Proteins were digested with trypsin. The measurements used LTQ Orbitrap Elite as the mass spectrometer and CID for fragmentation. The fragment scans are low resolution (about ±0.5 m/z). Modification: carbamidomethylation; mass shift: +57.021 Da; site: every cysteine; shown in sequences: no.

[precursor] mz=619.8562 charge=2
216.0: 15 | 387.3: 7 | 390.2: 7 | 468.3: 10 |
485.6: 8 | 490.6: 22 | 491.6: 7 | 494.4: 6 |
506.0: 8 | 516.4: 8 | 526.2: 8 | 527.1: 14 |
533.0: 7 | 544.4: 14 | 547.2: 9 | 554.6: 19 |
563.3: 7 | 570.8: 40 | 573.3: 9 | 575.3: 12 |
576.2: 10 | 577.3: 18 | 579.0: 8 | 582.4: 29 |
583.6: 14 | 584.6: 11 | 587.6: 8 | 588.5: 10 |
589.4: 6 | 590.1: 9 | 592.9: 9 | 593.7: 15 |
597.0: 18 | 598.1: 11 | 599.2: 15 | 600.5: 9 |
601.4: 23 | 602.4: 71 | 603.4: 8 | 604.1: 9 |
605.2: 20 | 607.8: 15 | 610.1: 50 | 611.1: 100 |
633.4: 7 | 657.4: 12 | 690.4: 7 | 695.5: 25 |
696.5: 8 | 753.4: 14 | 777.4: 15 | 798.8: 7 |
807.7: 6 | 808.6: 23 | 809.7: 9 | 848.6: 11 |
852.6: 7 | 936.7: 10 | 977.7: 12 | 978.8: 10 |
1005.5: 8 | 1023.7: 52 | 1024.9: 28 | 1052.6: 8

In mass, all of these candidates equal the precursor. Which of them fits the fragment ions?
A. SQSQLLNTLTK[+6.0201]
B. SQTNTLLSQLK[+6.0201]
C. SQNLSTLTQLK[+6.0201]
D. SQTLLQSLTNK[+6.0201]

Choose A, SQSQLLNTLTK[+6.0201]. Looking at matched b and y ions, we get 10 for A, 4 for B, 3 for C and 5 for D.

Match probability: 99%
Fragment matches:
- y4, 468.3
- b5, 544.4
- y5, 582.4
- y5 M+1, 583.6
- precursor-H2O^2+, 611.1
- b6, 657.4
- y6, 695.5
- y6 M+1, 696.5
- b7-H2O, 753.4
- y7, 808.6
- y7 M+1, 809.7
- y8, 936.7
- y9-H2O, 1005.5
- y9, 1023.7
- y9 M+1, 1024.9